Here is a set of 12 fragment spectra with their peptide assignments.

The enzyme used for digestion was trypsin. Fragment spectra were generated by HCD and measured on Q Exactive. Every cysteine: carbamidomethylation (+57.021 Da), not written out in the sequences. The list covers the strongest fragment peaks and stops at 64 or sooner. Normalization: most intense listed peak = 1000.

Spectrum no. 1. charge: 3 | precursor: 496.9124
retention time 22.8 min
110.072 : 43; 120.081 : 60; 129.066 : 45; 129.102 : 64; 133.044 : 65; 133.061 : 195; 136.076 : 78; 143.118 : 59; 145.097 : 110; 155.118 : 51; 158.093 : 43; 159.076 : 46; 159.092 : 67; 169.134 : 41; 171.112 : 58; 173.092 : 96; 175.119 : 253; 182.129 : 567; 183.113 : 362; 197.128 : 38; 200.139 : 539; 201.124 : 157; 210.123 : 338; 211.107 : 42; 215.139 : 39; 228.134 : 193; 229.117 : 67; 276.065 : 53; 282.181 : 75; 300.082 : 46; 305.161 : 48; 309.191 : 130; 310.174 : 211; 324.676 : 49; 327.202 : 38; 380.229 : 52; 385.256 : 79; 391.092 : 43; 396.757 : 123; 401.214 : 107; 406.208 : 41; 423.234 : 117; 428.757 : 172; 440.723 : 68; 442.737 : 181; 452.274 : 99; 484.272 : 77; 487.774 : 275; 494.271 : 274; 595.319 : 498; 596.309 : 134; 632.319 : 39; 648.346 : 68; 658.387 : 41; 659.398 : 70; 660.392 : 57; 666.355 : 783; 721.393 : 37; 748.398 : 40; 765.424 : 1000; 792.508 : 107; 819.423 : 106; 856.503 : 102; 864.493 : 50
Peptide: DCDIEPVM(+15.99)KPIR
Reliability: 0.90
Not ruled out: none close
Elemental formula: C62H105N17O21S2
Measured neutral mass: 1487.715 Da
Fragment assignments:
* 133.044 = C(cam) immonium
* 158.093 = y1-NH3
* 175.119 = y1
* 276.065 = b2
* 380.229 = y6^2
* 385.256 = y3
* 391.092 = b3
* 396.757 = y7-CH4SO^2
* 428.757 = y7^2
* 484.272 = y8-H2O^2
* 660.392 = y5
* 792.508 = y7-CH4SO
* 856.503 = y7

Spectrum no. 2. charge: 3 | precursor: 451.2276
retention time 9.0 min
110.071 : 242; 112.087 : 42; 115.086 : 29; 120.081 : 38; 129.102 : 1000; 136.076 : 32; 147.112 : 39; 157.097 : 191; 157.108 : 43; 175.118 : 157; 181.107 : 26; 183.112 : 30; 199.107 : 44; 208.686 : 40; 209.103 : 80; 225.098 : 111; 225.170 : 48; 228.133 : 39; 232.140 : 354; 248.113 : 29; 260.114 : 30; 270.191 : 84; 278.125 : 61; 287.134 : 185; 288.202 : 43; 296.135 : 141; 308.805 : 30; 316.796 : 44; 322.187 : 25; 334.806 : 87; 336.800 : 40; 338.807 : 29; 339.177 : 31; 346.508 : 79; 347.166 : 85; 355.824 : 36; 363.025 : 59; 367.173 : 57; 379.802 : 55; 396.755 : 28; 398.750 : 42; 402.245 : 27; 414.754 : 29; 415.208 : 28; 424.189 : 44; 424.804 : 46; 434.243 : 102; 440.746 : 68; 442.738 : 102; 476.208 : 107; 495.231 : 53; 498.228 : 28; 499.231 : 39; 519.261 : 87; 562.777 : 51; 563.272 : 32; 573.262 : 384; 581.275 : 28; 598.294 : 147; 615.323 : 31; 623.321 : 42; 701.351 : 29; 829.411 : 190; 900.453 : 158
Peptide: GVASHAGAKPEDGR
Reliability: 0.99
Not ruled out: none close
Elemental formula: C55H90N20O20
Measured neutral mass: 1350.661 Da
Fragment assignments:
* 110.071 = H immonium
* 112.087 = R-NH3 immonium
* 129.102 = a2
* 157.097 = b2
* 157.108 = y1-H2O
* 175.118 = y1
* 181.107 = internal HA-CO
* 209.103 = internal HA
* 225.098 = internal SH
* 228.133 = b3
* 232.140 = y2
* 278.125 = y5-H2O^2
* 287.134 = y5^2
* 296.135 = internal ASH
* 347.166 = y3
* 367.173 = internal ASHA
* 415.208 = y8^2
* 476.208 = y4
* 519.261 = y10^2
* 562.777 = y11^2
* 573.262 = y5
* 598.294 = y12^2
* 701.351 = y6
* 829.411 = y8
* 900.453 = y9

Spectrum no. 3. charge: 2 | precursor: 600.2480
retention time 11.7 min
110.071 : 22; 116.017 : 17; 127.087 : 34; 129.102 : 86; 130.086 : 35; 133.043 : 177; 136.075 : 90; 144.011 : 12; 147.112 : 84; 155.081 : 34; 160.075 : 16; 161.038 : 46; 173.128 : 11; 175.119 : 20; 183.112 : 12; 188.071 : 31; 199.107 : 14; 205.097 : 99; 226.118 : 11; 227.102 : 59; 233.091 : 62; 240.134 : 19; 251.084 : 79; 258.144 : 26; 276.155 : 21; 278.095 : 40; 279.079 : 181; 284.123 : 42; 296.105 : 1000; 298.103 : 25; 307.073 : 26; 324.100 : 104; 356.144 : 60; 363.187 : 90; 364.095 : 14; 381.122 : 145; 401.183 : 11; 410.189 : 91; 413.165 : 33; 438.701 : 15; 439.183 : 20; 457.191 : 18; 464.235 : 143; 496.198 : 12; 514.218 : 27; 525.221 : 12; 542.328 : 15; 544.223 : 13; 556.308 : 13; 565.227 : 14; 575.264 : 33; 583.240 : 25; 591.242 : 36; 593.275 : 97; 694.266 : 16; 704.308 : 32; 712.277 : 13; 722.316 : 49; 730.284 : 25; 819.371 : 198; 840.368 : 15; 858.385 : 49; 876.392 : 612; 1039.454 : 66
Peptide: CYGPEETSEK
Reliability: 0.99
Not ruled out: none close
Elemental formula: C49H74N12O21S
Measured neutral mass: 1198.481 Da
Fragment assignments:
* 127.087 = internal GP-CO
* 129.102 = y1-H2O
* 130.086 = y1-NH3
* 133.043 = a1
* 136.075 = Y immonium
* 147.112 = y1
* 155.081 = internal GP
* 199.107 = internal PE-CO
* 227.102 = internal PE
* 258.144 = y2-H2O
* 276.155 = y2
* 284.123 = internal GPE
* 296.105 = a2
* 324.100 = b2
* 356.144 = internal PEE
* 363.187 = y3
* 381.122 = b3
* 401.183 = y7-H2O^2
* 410.189 = y7^2
* 413.165 = internal GPEE
* 438.701 = y8^2
* 457.191 = internal PEET
* 464.235 = y4
* 544.223 = internal PEETS
* 575.264 = y5-H2O
* 591.242 = parent-H2O^2
* 593.275 = y5
* 704.308 = y6-H2O
* 722.316 = y6
* 819.371 = y7
* 858.385 = y8-H2O
* 876.392 = y8
* 1039.454 = y9

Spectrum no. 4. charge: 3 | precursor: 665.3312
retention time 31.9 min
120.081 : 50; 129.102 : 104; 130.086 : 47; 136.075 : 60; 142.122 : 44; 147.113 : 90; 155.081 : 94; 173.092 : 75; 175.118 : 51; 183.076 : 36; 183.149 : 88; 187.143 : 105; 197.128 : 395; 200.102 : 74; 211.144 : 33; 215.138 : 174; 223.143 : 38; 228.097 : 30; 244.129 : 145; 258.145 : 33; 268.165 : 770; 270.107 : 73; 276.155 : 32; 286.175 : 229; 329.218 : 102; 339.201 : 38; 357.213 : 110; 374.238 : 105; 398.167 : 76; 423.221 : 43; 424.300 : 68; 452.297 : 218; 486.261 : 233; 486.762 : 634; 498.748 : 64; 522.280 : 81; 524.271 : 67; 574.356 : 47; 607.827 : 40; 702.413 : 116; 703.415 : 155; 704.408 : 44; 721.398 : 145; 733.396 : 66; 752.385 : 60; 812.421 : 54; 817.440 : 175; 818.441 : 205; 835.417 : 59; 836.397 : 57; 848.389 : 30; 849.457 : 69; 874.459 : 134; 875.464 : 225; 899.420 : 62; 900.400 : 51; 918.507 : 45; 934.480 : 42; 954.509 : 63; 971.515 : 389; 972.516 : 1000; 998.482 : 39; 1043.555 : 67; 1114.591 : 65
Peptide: RPVVPGDQM(+15.99)VM(+15.99)EVTFEK
Reliability: 0.90
Not ruled out: none close
Elemental formula: C86H140N22O28S2
Measured neutral mass: 1992.972 Da
Fragment assignments:
* 120.081 = F immonium
* 129.102 = y1-H2O
* 130.086 = y1-NH3
* 147.113 = y1
* 258.145 = y2-H2O
* 276.155 = y2
* 423.221 = y3
* 424.300 = a4
* 452.297 = b4
* 498.748 = b9^2
* 524.271 = y4
* 721.398 = b7
* 752.385 = y6
* 835.417 = y7-CH4SO
* 849.457 = b8
* 899.420 = y7
* 934.480 = y8-CH4SO
* 998.482 = y8

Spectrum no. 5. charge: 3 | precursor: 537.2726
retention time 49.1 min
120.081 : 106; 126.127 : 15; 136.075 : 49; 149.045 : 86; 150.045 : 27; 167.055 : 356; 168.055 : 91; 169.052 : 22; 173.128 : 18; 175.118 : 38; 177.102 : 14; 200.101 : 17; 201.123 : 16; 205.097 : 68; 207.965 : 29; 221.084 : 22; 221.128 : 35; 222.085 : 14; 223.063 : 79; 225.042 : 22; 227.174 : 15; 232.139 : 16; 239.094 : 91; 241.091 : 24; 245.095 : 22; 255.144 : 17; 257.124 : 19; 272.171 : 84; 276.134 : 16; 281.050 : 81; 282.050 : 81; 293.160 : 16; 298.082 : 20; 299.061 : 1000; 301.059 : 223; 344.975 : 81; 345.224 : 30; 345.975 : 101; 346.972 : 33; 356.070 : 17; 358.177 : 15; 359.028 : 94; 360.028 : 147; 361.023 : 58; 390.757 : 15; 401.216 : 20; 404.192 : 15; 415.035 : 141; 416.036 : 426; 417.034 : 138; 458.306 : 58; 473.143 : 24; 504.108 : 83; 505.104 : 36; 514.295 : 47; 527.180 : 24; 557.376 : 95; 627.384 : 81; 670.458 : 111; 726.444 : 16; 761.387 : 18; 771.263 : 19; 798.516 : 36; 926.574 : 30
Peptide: YTDM(+15.99)PM(+15.99)LVLLEPR
Reliability: 0.90
Not ruled out: none close
Elemental formula: C71H116N16O22S2
Measured neutral mass: 1608.796 Da
Fragment assignments:
* 136.075 = Y immonium
* 175.118 = y1
* 255.144 = y2-NH3
* 272.171 = y2
* 401.216 = y3
* 514.295 = y4
* 527.180 = b4
* 627.384 = y5
* 726.444 = y6
* 771.263 = b6

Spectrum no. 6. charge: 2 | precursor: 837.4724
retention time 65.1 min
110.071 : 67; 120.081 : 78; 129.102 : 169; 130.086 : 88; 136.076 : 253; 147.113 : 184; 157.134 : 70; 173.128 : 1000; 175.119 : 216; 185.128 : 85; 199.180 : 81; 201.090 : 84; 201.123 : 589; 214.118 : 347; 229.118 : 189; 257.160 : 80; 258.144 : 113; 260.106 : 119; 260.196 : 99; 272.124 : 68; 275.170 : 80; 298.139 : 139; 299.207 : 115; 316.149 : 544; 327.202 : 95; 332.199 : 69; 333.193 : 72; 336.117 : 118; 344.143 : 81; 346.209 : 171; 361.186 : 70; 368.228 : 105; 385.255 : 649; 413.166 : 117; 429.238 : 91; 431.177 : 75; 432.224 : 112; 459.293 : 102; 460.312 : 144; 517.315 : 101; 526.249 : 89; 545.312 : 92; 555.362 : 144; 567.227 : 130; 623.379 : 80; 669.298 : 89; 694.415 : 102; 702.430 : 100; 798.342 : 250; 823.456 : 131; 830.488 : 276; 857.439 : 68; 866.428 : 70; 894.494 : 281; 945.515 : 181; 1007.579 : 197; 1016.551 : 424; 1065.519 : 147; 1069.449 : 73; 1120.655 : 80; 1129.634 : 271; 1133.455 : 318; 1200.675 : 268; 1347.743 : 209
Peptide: GGVIFAIADQFGIPIR
Reliability: 0.99
Not ruled out: none close
Elemental formula: C79H124N20O20
Measured neutral mass: 1672.930 Da
Fragment assignments:
* 120.081 = F immonium
* 175.119 = y1
* 214.118 = b3
* 299.207 = a4
* 327.202 = b4
* 332.199 = internal IFA
* 368.228 = y3-NH3
* 385.255 = y3
* 517.315 = a6
* 545.312 = b6
* 555.362 = y5
* 702.430 = y6
* 830.488 = y7
* 945.515 = y8
* 1016.551 = y9
* 1129.634 = y10
* 1200.675 = y11
* 1347.743 = y12

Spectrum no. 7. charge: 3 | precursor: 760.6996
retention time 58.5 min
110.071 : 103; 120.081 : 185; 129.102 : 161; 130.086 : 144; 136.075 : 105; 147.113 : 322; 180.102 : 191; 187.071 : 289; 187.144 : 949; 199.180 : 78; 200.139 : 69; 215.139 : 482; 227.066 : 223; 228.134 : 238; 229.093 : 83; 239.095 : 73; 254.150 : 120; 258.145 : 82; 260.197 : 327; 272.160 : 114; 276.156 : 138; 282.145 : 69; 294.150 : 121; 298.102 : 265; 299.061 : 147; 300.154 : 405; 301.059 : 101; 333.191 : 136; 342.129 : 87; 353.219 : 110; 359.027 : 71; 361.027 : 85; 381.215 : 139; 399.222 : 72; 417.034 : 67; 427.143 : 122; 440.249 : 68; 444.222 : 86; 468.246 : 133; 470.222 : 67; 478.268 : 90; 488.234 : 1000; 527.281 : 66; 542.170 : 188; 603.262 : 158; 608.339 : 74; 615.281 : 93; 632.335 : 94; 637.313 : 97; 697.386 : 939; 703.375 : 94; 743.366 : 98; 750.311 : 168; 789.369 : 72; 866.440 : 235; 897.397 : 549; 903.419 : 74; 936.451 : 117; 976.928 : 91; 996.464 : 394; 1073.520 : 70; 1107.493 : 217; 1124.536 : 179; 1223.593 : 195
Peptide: TLIM(+15.99)NNLEFDHADIFDDLK
Reliability: 0.99
Not ruled out: none close
Elemental formula: C101H154N24O34S
Measured neutral mass: 2279.077 Da
Fragment assignments:
* 110.071 = H immonium
* 120.081 = F immonium
* 129.102 = y1-H2O
* 130.086 = y1-NH3
* 147.113 = y1
* 187.144 = a2
* 215.139 = b2
* 260.197 = y2
* 300.154 = internal ADI
* 637.313 = y5
* 789.369 = y13^2
* 903.419 = y15^2
* 936.451 = y8
* 976.928 = y16^2
* 1073.520 = y9

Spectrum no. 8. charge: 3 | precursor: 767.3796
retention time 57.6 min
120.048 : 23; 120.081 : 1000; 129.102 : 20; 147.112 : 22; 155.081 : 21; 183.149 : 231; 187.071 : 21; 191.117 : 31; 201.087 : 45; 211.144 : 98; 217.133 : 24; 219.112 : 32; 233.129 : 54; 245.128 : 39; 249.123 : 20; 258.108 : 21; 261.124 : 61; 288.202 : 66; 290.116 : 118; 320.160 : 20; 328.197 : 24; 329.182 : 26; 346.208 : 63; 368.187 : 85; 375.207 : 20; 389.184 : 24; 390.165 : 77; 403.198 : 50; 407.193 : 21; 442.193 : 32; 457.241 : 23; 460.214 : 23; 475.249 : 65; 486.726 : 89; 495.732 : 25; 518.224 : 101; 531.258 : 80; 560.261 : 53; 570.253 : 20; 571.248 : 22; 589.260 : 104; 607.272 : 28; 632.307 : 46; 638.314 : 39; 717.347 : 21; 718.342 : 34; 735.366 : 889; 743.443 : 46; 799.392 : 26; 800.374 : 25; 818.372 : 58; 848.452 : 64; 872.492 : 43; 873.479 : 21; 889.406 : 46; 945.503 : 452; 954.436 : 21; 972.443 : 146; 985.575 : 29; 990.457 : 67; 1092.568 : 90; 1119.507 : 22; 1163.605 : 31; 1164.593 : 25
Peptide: AAM(+15.99)LQTGEATFAFPIPYEQAK
Reliability: 0.99
Not ruled out: none close
Elemental formula: C105H158N24O32S
Measured neutral mass: 2299.117 Da
Fragment assignments:
* 120.081 = F immonium
* 129.102 = y1-H2O
* 147.112 = y1
* 183.149 = internal PI-CO
* 187.071 = internal GE
* 191.117 = internal FA-CO
* 201.087 = internal EA
* 211.144 = internal PI
* 217.133 = internal FP-CO
* 219.112 = internal FA
* 245.128 = internal FP
* 249.123 = internal TF
* 258.108 = internal EQ
* 261.124 = internal M(+15.99)L
* 290.116 = b3
* 320.160 = internal ATF
* 328.197 = y3-H2O
* 329.182 = y3-NH3
* 346.208 = y3
* 368.187 = y6^2
* 375.207 = a4
* 389.184 = internal M(+15.99)LQ
* 390.165 = internal PYE
* 403.198 = b4
* 457.241 = y4-H2O
* 475.249 = y4
* 518.224 = internal PYEQ
* 531.258 = b5
* 589.260 = internal PYEQA
* 632.307 = b6
* 638.314 = y5
* 717.347 = y6-H2O
* 718.342 = y6-NH3
* 735.366 = y6
* 818.372 = b8
* 848.452 = y7
* 889.406 = b9
* 945.503 = y8
* 972.443 = b10-H2O
* 990.457 = b10
* 1092.568 = y9
* 1119.507 = b11-H2O
* 1163.605 = y10

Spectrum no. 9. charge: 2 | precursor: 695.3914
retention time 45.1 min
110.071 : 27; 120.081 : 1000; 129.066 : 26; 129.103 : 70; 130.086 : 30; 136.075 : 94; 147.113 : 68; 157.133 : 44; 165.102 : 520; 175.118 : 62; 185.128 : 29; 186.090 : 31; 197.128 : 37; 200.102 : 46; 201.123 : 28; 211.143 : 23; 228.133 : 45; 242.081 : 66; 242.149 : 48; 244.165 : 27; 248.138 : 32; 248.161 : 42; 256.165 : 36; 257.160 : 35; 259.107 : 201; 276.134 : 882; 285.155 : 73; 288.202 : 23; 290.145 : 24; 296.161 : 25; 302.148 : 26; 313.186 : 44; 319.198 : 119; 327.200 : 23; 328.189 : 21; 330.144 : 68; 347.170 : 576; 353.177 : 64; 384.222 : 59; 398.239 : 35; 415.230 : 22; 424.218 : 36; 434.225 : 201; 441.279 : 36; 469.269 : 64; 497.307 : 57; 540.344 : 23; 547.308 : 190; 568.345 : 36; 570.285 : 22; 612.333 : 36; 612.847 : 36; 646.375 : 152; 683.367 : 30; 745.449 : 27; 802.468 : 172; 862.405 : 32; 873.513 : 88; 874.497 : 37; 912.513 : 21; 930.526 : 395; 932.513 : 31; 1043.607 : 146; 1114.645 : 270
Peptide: FQALGAGVVIDATK
Reliability: 0.99
Not ruled out: none close
Elemental formula: C63H104N16O19
Measured neutral mass: 1388.768 Da
Fragment assignments:
* 120.081 = F immonium
* 129.066 = internal GA
* 129.103 = y1-H2O
* 130.086 = y1-NH3
* 147.113 = y1
* 157.133 = internal AL-CO
* 185.128 = internal AL
* 200.102 = internal QA
* 228.133 = internal AGV
* 242.149 = internal ALG
* 248.138 = a2
* 248.161 = y2
* 256.165 = internal GVV
* 259.107 = b2-NH3
* 276.134 = b2
* 285.155 = internal GAGV
* 313.186 = internal QAL
* 319.198 = y3
* 327.200 = internal AGVV
* 328.189 = internal VID
* 330.144 = b3-NH3
* 347.170 = b3
* 434.225 = y4
* 547.308 = y5
* 612.847 = y13-H2O^2
* 646.375 = y6
* 745.449 = y7
* 802.468 = y8
* 873.513 = y9
* 912.513 = y10-H2O
* 930.526 = y10
* 1043.607 = y11
* 1114.645 = y12

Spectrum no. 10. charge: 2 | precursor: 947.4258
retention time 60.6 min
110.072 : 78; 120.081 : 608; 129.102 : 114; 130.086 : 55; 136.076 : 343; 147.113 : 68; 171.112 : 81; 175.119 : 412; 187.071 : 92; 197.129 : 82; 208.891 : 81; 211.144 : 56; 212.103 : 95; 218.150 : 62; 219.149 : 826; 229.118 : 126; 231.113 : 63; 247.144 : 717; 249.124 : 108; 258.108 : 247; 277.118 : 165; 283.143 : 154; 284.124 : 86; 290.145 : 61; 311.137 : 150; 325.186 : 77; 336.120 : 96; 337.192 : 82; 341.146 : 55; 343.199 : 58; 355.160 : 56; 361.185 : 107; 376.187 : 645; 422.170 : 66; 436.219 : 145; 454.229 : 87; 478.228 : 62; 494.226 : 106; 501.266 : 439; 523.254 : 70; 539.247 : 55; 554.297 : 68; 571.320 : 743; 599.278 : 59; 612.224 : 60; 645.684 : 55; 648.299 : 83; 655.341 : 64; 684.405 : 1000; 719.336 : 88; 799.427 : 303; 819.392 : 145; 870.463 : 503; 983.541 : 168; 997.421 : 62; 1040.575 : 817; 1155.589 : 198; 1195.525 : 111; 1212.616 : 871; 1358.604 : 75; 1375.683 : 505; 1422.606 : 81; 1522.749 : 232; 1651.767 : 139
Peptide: EGALTYFDMFAM(+15.99)PADAK
Reliability: 0.98
Not ruled out: none close
Elemental formula: C85H124N18O27S2
Measured neutral mass: 1892.837 Da
Fragment assignments:
* 120.081 = F immonium
* 129.102 = y1-H2O
* 130.086 = y1-NH3
* 136.076 = Y immonium
* 147.113 = y1
* 187.071 = b2
* 218.150 = y2
* 258.108 = b3
* 454.229 = b5-H2O
* 501.266 = y5
* 648.299 = y6
* 655.341 = y7-CH4SO
* 719.336 = y7
* 1358.604 = y12-CH4SO
* 1422.606 = y12

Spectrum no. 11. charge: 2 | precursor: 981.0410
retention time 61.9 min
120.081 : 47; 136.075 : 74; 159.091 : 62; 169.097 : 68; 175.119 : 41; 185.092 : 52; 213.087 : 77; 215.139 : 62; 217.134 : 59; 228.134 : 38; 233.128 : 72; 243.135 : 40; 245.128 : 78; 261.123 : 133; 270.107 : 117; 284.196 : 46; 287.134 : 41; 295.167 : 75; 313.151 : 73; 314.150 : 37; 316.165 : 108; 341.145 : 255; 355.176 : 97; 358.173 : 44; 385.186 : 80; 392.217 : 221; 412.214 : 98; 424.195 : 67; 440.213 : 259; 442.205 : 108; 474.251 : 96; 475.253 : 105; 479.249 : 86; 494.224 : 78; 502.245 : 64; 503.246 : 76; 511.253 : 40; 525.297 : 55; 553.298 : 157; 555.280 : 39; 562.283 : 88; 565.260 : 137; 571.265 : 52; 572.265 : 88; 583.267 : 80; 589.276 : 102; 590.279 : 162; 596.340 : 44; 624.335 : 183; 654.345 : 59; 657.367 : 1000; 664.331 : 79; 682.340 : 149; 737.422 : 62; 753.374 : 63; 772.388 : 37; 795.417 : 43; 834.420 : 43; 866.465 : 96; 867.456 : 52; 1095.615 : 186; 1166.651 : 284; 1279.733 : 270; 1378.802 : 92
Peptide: ELPDGAVIAIPLDPTNLGR
Reliability: 0.90
Not ruled out: none close
Elemental formula: C87H145N23O28
Measured neutral mass: 1960.067 Da
Fragment assignments:
* 175.119 = y1
* 215.139 = a2
* 228.134 = internal GAV
* 243.135 = b2
* 270.107 = internal PDG
* 284.196 = internal AVI
* 313.151 = internal PTN
* 341.145 = internal PDGA
* 440.213 = internal PDGAV
* 494.224 = b5-H2O
* 553.298 = internal PDGAVI
* 555.280 = a6
* 565.260 = b6-H2O
* 583.267 = b6
* 654.345 = a7
* 657.367 = y6
* 664.331 = b7-H2O
* 682.340 = b7
* 772.388 = y7
* 795.417 = b8
* 866.465 = b9
* 1095.615 = y10
* 1166.651 = y11
* 1279.733 = y12
* 1378.802 = y13

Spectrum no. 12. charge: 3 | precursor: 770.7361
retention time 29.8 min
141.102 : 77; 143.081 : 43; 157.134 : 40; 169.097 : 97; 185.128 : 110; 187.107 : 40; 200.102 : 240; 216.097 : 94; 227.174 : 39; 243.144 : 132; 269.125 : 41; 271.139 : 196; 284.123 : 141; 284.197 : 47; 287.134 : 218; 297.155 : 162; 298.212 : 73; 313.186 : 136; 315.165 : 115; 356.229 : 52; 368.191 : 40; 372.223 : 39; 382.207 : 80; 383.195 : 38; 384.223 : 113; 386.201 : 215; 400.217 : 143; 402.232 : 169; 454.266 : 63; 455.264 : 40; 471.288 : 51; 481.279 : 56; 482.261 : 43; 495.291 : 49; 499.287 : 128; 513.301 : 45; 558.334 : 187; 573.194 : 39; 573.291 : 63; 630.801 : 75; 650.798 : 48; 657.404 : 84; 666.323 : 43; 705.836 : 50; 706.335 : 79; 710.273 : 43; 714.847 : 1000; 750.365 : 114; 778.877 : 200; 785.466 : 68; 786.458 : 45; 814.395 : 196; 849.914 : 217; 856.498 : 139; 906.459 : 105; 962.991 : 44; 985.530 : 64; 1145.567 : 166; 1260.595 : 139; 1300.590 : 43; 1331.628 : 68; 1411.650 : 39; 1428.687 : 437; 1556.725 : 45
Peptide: VSQALIAAGAPADCEAQVRPSAK
Reliability: 0.99
Not ruled out: none close
Elemental formula: C97H164N30O33S
Measured neutral mass: 2309.186 Da
Fragment assignments:
* 143.081 = internal AA
* 157.134 = internal AL-CO
* 169.097 = b2-H2O
* 185.128 = internal AL
* 187.107 = b2
* 200.102 = internal QA
* 216.097 = internal SQ
* 227.174 = internal LI
* 269.125 = internal SQA-H2O
* 271.139 = internal AAGA
* 284.123 = internal PAD
* 287.134 = internal SQA
* 297.155 = b3-H2O
* 298.212 = internal ALI
* 313.186 = internal QAL
* 315.165 = b3
* 368.191 = b4-H2O
* 384.223 = y4-H2O
* 386.201 = b4
* 400.217 = internal SQAL
* 402.232 = y4
* 471.288 = a5
* 481.279 = b5-H2O
* 482.261 = b5-NH3
* 499.287 = b5
* 558.334 = y5
* 573.194 = internal PADCE
* 573.291 = y10^2
* 630.801 = y11^2
* 657.404 = y6
* 666.323 = y12^2
* 705.836 = y13-H2O^2
* 706.335 = y13-NH3^2
* 714.847 = y13^2
* 750.365 = y14^2
* 778.877 = y15^2
* 785.466 = y7
* 814.395 = y16^2
* 849.914 = y17^2
* 856.498 = y8
* 906.459 = y18^2
* 962.991 = y19^2
* 985.530 = y9
* 1145.567 = y10
* 1260.595 = y11
* 1331.628 = y12
* 1411.650 = y13-NH3
* 1428.687 = y13
* 1556.725 = y15